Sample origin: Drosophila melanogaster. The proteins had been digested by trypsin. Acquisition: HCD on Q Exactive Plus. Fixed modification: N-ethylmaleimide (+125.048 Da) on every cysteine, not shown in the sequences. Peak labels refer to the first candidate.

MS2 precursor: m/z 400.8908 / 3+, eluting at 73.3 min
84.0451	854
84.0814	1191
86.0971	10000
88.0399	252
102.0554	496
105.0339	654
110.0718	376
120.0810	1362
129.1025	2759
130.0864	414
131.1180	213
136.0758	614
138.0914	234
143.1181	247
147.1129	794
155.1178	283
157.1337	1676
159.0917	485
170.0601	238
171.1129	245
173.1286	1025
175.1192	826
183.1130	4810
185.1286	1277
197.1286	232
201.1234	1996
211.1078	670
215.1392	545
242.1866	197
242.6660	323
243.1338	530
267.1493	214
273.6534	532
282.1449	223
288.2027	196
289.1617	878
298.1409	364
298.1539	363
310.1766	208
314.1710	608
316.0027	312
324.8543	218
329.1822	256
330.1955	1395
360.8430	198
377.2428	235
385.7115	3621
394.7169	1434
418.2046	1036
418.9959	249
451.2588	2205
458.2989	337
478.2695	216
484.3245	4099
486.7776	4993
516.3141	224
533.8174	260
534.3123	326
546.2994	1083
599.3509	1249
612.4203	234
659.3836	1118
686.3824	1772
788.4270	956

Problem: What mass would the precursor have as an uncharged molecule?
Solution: The m/z less the proton mass (1.00728), all multiplied by 3, is 1199.651 Da.

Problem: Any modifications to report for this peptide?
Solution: No modification to report.

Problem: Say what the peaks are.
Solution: y1 (175.12) | y2 (289.16) | y3 (418.20) | y4 (546.30) | y4^2 (273.65) | y5 (659.38) | y5^2 (330.20) | y6 (788.43) | y6^2 (394.72) | y7^2 (451.26) | y8^2 (486.78) | y8^3 (324.85) | y6-18^2 (385.71) | b2-18 (211.11) | b3-18 (282.14) | a1 (102.06) | a2 (201.12) | int. VA-28 (143.12) | int. AL-28 (157.13) | int. VA (171.11) | int. AL (185.13) | int. LE-28 (215.14) | int. LK (242.19) | int. LE (243.13) | int. ALE (314.17) | imm. E-18 (84.05) | imm. K-17 (84.08) | imm. L/I (86.10)

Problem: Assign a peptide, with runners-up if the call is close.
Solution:
  EVALELKENR	secure, 99%